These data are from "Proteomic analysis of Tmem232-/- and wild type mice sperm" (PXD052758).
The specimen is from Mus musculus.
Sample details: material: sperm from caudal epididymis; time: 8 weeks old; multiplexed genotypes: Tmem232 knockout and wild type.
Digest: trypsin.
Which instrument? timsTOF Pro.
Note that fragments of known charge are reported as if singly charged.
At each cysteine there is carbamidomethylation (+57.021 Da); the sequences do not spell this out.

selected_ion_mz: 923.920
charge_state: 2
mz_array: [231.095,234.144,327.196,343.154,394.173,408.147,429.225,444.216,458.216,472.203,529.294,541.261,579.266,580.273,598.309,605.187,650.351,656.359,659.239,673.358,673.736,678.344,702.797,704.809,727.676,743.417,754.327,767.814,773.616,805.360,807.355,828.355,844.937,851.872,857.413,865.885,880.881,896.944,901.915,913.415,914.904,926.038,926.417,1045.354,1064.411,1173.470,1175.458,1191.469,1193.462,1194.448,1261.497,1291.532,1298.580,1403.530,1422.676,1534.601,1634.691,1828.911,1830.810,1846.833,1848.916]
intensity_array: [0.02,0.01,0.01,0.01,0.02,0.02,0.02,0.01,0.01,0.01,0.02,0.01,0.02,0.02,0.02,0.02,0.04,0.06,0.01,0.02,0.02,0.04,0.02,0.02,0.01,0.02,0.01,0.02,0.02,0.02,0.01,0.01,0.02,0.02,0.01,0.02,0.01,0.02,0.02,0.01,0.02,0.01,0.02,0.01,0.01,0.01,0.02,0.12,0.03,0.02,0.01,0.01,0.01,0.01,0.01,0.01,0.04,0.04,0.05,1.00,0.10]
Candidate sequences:
  IVTENVPCGTTGTTCSK + a sodium ion in place of a proton (+21.982 Da) (site open) (about even)
Measured neutral mass: 1845.825 Da
Peaks accounted for: 234.144 = y2; 394.173 = y3; 579.266 = b5; 678.344 = b6; 754.327 = y7; 914.904 = precursor-18(2+); 1634.691 = y15; 1846.833 = precursor